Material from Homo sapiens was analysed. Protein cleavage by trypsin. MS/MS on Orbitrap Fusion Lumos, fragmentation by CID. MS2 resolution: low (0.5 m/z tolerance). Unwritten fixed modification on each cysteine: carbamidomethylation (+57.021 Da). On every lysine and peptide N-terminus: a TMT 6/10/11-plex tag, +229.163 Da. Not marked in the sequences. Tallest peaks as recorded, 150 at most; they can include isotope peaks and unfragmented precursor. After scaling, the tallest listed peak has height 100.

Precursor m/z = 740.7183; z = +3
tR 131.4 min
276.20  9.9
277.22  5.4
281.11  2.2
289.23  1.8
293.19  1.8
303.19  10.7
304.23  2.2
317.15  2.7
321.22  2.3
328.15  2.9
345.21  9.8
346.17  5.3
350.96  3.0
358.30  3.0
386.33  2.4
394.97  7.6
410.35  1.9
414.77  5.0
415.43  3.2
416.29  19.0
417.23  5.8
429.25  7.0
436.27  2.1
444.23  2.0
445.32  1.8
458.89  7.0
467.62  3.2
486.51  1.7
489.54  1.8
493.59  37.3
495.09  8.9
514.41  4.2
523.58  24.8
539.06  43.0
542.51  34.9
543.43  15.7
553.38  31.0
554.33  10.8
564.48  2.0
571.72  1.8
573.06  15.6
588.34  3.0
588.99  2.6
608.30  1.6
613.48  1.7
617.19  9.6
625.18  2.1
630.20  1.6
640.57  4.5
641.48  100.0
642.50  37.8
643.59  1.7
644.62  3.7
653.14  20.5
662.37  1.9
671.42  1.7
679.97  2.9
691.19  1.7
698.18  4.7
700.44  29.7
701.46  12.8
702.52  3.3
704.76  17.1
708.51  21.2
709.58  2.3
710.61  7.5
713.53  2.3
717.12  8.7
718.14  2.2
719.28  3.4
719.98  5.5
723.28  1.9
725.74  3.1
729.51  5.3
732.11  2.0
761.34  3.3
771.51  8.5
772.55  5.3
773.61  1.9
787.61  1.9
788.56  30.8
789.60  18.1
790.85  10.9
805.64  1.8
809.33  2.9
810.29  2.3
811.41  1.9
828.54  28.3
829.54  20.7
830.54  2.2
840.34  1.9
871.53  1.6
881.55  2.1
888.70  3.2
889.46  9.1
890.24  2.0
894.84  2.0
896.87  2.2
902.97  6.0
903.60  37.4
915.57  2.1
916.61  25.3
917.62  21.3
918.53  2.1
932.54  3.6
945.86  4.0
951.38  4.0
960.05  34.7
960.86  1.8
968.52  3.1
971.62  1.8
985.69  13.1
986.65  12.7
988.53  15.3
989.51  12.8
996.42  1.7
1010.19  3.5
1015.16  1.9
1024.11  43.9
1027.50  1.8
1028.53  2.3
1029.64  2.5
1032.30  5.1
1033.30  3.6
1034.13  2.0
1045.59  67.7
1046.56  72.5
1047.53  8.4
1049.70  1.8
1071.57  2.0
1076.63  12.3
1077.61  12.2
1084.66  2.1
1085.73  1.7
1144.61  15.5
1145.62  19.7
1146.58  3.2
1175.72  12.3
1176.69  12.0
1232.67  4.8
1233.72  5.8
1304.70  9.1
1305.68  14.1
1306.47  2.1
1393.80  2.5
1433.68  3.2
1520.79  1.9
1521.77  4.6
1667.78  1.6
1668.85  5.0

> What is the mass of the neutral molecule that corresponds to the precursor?
That works out to 2219.133 Da: (m/z − 1.00728) × 3.

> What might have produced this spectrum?
QALVFQCVGCGAFHLQR (99%)

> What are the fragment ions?
303.19 y2
416.29 y3
553.38 y4
700.44 y5
771.51 y6
828.54 y7
414.77 y7^2
988.53 y8
495.09 y8^2
1045.59 y9
523.58 y9^2
1144.61 y10
573.06 y10^2
1304.70 y11
653.14 y11^2
717.12 y12^2
358.30 b1
429.25 b2
542.51 b3
641.48 b4
788.56 b5
916.61 b6
1076.63 b7
539.06 b7^2
1175.72 b8
1232.67 b9
617.19 b9^2
1520.79 b12
902.97 b14^2
1028.53 y9-NH3
417.23 y3 isotope
543.43 b3 isotope
554.33 y4 isotope
642.50 b4 isotope
701.46 y5 isotope
772.55 y6 isotope
789.60 b5 isotope

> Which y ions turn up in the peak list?
y2, y3, y4, y5, y6, y7, y8, y9, y10, y11 and y12.